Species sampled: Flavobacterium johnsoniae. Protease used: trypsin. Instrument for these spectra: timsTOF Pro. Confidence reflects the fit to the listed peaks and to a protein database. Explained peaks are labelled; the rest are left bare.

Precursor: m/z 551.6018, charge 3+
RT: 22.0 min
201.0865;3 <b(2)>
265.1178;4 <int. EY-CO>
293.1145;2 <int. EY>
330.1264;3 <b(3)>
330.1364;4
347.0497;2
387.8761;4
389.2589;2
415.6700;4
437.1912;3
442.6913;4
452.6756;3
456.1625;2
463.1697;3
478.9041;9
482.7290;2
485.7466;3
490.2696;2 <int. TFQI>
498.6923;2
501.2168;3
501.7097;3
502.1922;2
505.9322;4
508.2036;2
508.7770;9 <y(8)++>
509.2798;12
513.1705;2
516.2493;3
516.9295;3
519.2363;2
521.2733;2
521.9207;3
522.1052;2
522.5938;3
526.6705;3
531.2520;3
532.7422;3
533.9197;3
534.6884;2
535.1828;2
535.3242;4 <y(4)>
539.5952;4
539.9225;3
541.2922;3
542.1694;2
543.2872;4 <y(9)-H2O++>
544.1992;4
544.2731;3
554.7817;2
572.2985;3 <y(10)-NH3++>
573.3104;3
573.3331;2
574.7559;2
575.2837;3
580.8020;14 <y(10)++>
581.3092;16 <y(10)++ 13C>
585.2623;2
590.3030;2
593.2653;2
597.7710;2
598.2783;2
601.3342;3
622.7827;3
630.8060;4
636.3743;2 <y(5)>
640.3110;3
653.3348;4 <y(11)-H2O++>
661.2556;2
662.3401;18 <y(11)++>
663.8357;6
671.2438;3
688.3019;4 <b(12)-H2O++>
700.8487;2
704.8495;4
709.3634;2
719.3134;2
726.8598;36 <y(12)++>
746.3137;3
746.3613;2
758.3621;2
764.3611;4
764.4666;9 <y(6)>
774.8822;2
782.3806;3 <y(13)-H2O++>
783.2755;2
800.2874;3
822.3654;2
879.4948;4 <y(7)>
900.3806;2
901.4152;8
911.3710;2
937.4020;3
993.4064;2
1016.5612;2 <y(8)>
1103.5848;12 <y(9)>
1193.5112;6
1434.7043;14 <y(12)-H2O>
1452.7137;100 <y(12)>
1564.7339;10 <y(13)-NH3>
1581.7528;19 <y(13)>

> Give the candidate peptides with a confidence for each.
AEEYGSHDKTFQIK [confident]

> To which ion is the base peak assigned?
You are looking at y(12) at m/z 1452.7137, which corresponds to the last 12 residues (EYGSHDKTFQIK), charge 1+.

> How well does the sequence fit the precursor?
Taking 551.6020 as the calculated m/z, the error equals -0.4 ppm.

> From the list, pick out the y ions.
y4, y5, y6, y7, y8, y9, y10, y11, y12 and y13.